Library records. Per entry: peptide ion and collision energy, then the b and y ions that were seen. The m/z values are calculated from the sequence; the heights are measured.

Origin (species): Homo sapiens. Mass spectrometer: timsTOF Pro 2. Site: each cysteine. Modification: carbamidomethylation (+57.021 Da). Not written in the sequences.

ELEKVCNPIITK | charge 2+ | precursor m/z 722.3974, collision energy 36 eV
243.134	66	b2
248.160	73	y2
361.245	68	y3
372.177	91	b3
500.271	78	b4
571.381	86	y5
599.340	54	b5
685.424	64	y6
759.371	93	b6
845.455	63	y7
873.413	88	b7
944.523	22	y8
1072.618	100	y9
1083.550	76	b9
1196.634	85	b10
1201.661	72	y10
1297.682	56	b11

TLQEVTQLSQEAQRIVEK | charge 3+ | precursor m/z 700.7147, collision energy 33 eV
215.139	21	b2
276.155	19	y2
343.198	39	b3
375.224	27	y3
472.240	24	b4
550.807	41	y9++
571.309	13	b5
594.323	37	y10++
644.409	37	y5
650.865	35	y11++
714.894	30	y12++
765.418	60	y13++
772.468	27	y6
800.415	24	b7
806.918	50	b14++
814.952	48	y14++
843.505	28	y7
863.460	29	b15++
879.473	39	y15++
913.499	24	b8
943.503	100	y16++
972.547	18	y8
1000.045	36	y17++
1000.531	32	b9
1100.606	23	y9
1187.638	22	y10
1428.781	23	y12
1628.897	17	y14

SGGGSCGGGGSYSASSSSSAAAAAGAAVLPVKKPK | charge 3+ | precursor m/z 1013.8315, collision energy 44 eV
506.166	81	b6
660.922	100	y14++
677.231	64	b9
696.477	40	y6
734.252	32	b10
821.284	62	b11
949.539	55	y21++
979.666	91	y9
985.057	39	y22++
1071.380	52	b13
1107.725	49	y11
1110.105	64	y24++
1153.621	42	y25++
1182.132	88	y26++
1229.449	69	b15
1239.153	56	y28++
1267.664	64	y29++
1320.836	57	y14
1347.679	67	y30++

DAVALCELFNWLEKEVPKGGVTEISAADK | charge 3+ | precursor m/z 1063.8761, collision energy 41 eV
286.140	48	b3
333.177	85	y3
357.177	99	b4
814.946	89	y16++
1029.049	100	y19++
1086.071	92	y20++
1133.530	52	b10
1159.605	68	y21++
1175.627	20	y12
1272.679	54	y13
1452.744	44	y26++

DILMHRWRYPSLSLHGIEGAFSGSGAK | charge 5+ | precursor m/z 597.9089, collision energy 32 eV
218.150	19	y2
275.171	20	y3
327.166	31	y7++
419.225	21	y5
506.257	100	y6
609.299	25	y13++
636.327	11	b9++
653.325	10	y7
724.362	13	y8
766.403	17	b6
781.384	27	y9
828.427	23	b13++
884.969	18	b14++
910.427	21	y10
953.499	21	b15++
982.010	27	b16++
1017.524	23	y20++
1023.511	16	y11
1038.552	13	b17++
1080.532	2	y12
1131.584	20	b19++
1271.647	9	b9

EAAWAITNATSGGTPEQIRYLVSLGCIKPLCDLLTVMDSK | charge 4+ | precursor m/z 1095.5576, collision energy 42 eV
458.203	63	b4
529.241	53	b5
642.325	57	b6
743.372	77	b7
857.415	100	b8
928.452	24	b9
1029.500	10	b10
1165.592	92	b22++
1331.623	47	b14
1391.691	100	y12

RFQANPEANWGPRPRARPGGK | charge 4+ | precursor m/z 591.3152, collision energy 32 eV
432.235	64	b3
457.728	50	b8++
503.272	49	b4
546.331	10	y10++
574.842	100	y11++
585.347	12	y6
617.315	54	b5
667.881	31	y12++
760.421	42	y14++
824.943	32	y15++
838.501	35	y8
843.411	46	b7
873.469	60	y16++
914.448	38	b8
930.490	52	y17++
1028.491	43	b9
1214.570	19	b10

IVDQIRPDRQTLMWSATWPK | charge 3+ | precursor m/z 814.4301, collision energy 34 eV
244.166	100	y2
456.245	42	b4
547.309	57	b9++
569.329	71	b5
611.339	62	b10++
920.480	96	b15++
937.510	51	b8
1099.562	57	b18++
1119.566	27	y9

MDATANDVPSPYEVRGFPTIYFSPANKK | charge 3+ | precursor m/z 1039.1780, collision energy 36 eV
318.112	100	b3
490.197	16	b5
604.240	19	b6
633.348	79	y11++
719.266	48	b7
818.335	94	b8
954.504	82	y8
1101.073	84	y19++
1149.599	98	y20++
1199.134	36	y21++
1313.669	17	y23++
1490.647	7	b14

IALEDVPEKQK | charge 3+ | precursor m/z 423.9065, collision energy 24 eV
403.266	40	y3
486.753	31	y8++
532.309	34	y4
543.295	100	y9++
578.814	39	y10++
629.362	23	y5
728.430	24	y6
843.457	22	y7
972.500	30	y8

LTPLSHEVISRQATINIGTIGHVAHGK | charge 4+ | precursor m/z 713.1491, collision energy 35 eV
215.139	32	b2
312.192	63	b3
324.682	56	y6++
341.193	44	y3
353.193	61	y7++
409.735	100	y8++
412.230	25	y4
460.259	9	y9++
511.299	28	y5
512.308	31	b5
545.312	41	y11++
602.333	38	y12++
648.358	68	y6
649.367	24	b6
681.380	61	b12++
705.379	77	y7
709.399	88	y14++
716.899	61	b13++
767.423	65	b14++
778.409	67	b7
818.463	30	y8
823.965	50	b15++
880.986	44	b16++
919.511	42	y9
930.514	65	y18++
966.039	36	b18++
976.532	91	y10
987.056	55	y19++
990.562	21	b9
1016.563	17	b19++
1089.616	42	y11
1101.111	54	y21++
1101.616	28	b21++
1169.641	5	y22++
1170.145	50	b22++
1203.659	26	y12
1213.157	19	y23++
1269.699	41	y24++